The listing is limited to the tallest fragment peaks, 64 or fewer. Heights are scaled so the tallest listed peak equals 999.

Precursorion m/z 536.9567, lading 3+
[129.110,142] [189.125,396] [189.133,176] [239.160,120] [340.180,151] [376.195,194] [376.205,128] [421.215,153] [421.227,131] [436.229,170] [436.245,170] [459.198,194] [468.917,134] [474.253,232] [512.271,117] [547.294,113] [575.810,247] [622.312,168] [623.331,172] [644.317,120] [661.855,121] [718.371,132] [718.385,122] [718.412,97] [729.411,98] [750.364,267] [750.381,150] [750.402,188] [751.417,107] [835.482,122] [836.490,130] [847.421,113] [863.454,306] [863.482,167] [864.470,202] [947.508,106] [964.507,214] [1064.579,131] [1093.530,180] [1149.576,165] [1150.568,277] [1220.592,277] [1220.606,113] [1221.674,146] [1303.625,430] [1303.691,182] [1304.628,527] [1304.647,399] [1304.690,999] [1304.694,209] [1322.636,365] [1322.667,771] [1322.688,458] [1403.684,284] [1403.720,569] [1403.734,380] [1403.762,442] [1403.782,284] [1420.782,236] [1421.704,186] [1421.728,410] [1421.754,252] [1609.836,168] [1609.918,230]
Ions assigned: b(13)-NH3 (1403.72), b(12)-NH3 (1304.65), y(2) (189.13), b(7) (863.45), b(8)-NH3^2 (474.25), b(8) (964.51), b(12)-H2O (1303.69), b(4) (436.25), b(5) (622.31), b(10) (1149.58), b(6) (750.38), b(11) (1220.61)
Candidate sequences:
#1 ARHAWQLTQGATVLG (99%)
Molecular formula: C71H113N23O20
Mass error: -3.1 ppm
Matched intensity: 20%
From protein: Tumor necrosis factor ligand superfamily member 9 (TNFSF9, P41273)
Neutral mass: 1607.848 Da
Order not shown by the fragments: A1-A4, Q9-G10, T12-V13, L14-G15

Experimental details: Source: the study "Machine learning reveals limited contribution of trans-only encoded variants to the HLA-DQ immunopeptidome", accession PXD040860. Material from Homo sapiens was analysed. Sample details: run type: fraction series; strain: IHW09052; material: HLA-homozygous B lymphoblastoid cells; medium: RPMI with 15% fetal bovine serum and sodium pyruvate; extract: HLA-DQ-bound peptides (SPVL3 antibody affinity eluate); fraction: RP-HPLC fraction 22. No digest: the peptides were measured without adding a protease. Instrument: TripleTOF 5600.